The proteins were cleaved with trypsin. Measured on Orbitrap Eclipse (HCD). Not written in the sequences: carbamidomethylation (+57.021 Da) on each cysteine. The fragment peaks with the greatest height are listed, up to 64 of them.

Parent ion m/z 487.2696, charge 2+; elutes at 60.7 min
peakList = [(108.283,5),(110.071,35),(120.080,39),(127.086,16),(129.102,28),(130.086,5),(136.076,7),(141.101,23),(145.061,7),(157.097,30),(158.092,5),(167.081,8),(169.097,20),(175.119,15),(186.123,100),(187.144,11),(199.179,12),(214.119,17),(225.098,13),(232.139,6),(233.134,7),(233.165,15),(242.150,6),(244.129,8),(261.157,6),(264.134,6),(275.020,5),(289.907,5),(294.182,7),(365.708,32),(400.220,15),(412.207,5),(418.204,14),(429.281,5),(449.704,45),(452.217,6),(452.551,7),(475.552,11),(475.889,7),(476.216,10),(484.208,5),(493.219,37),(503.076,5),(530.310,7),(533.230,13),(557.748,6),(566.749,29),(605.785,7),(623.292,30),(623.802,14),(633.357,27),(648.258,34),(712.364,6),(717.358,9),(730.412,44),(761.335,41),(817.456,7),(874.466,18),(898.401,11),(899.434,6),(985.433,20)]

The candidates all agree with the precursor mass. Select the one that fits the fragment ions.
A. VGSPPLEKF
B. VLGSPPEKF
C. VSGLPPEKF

A, that is, VGSPPLEKF.

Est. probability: 0.98
Ion assignments: 294.182 [y2], 633.357 [y5], 730.412 [y6], 365.708 [y6++], 817.456 [y7], 874.466 [y8], 157.097 [b2], 244.129 [b3], 400.220 [y7-H2O++], 129.102 [a2], 120.080 [Imm-F]